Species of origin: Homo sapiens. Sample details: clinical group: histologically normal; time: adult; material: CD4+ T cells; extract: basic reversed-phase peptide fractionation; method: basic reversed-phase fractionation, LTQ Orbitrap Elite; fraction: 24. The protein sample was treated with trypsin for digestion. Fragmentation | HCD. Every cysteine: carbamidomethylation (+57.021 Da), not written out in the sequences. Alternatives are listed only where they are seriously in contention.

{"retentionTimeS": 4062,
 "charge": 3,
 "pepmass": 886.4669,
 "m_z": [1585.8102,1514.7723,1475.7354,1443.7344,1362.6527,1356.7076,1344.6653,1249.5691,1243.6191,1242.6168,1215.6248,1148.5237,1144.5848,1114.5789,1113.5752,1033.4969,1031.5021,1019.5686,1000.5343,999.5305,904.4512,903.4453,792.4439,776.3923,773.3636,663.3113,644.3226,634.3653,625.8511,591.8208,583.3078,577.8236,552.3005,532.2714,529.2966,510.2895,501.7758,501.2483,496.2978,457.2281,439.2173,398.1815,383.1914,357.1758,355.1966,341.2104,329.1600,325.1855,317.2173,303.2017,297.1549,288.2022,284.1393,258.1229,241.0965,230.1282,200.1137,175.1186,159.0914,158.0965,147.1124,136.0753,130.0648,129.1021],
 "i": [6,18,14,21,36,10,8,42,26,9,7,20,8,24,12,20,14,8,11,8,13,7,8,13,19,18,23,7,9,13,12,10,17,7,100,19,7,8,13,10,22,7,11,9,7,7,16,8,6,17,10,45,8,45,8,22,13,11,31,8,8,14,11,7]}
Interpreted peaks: [(175.1186, "y1"), (288.2022, "y2"), (532.2714, "y4"), (663.3113, "y5"), (776.3923, "y6"), (904.4512, "y7"), (1033.4969, "y8"), (1148.5237, "y9"), (1249.5691, "y10"), (1362.6527, "y11"), (1475.7354, "y12"), (200.1137, "b1"), (496.2978, "b4"), (792.4439, "b7"), (1019.5686, "b9"), (510.2895, "b9^2"), (591.8208, "b10^2"), (258.1229, "y4-NH3^2"), (501.7758, "b9-NH3^2"), (583.3078, "b10-NH3^2"), (297.1549, "int PAQ"), (136.0753, "imm(Y)")]
Call: (carb)-RKPAPAQLNYLLTDEQIMEDLR [99%]
Modified residues: carbamylation on the N-terminus
Error: +5.5 ppm
Intensity explained: 40%
Backbone bonds with an ion: 15 of 21
Source protein: Sin3 histone deacetylase corepressor complex component SDS3 (SUDS3, Q9H7L9)
Residues: 200-221
Protein's organism: Homo sapiens
Measured neutral mass: 2656.379 Da